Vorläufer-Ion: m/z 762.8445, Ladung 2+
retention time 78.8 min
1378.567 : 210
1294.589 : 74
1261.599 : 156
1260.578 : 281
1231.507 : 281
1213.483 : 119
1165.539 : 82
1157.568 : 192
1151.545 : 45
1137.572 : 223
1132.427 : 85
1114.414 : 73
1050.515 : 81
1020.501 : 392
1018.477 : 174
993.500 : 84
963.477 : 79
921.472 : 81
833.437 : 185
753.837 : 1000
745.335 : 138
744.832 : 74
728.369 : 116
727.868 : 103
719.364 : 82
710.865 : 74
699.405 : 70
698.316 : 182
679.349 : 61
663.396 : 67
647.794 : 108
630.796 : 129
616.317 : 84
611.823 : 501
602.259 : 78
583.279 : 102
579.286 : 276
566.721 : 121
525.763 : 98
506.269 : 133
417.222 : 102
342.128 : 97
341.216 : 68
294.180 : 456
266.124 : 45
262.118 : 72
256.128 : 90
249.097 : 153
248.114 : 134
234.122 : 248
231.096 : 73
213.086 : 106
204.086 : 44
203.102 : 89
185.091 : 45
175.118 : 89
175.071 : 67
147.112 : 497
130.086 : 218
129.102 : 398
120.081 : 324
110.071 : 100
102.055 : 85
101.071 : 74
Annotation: {"147.112": "y1", "294.180": "y2", "663.396": "y5", "921.472": "y7", "1050.515": "y8", "525.763": "y8++", "1165.539": "y9", "583.279": "y9++", "1294.589": "y10", "647.794": "y10++", "698.316": "y11++", "231.096": "b2", "1132.427": "b9", "566.721": "b9++", "1231.507": "b10", "1378.567": "b11", "129.102": "y1-H2O", "130.086": "y1-NH3", "213.086": "b2-H2O", "342.128": "b3-H2O", "1114.414": "b9-H2O", "1213.483": "b10-H2O", "102.055": "a1", "203.102": "a2", "753.837": "precursor-H2O++", "120.081": "Imm-F"}
Best candidate: ETEDEEERNVFK
Probability: 99%
Mods: none
Precursor mass error: +0.3 ppm
Explained intensity: 50%
Bond coverage: 9 of 11
Protein's organism: Homo sapiens

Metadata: Taxonomy: Homo sapiens. The digestion used trypsin. The technique used to fragment the peptides was HCD.